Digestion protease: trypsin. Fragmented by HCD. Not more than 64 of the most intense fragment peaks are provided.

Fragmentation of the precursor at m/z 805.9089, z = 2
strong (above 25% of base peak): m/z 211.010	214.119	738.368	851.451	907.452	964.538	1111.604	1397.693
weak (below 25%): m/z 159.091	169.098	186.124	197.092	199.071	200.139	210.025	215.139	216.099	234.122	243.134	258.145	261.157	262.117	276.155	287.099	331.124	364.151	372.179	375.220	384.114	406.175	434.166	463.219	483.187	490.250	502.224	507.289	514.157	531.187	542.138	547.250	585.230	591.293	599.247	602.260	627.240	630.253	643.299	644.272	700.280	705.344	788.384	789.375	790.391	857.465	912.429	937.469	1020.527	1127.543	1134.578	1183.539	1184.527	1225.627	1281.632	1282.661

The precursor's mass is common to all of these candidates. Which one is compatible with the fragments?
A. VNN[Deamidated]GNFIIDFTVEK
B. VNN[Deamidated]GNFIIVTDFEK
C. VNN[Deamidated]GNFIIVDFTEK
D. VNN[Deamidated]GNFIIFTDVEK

D, sequence VNN[Deamidated]GNFIIFTDVEK.

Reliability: 0.99
Ion assignments: 276.16 y2; 375.22 y3; 490.25 y4; 591.29 y5; 738.37 y6; 851.45 y7; 964.54 y8; 1111.60 y9; 1225.63 y10; 1282.66 y11; 1397.69 y12; 214.12 b2; 1020.53 b9; 258.15 y2-H2O; 197.09 b2-NH3; 483.19 b5-NH3; 630.25 b6-NH3; 186.12 a2; 234.12 NF-CO internal; 261.16 FI internal; 262.12 NF internal; 287.10 NN[Deamidated]G internal; 364.15 FTD internal; 434.17 N[Deamidated]GNF internal; 463.22 FTDV internal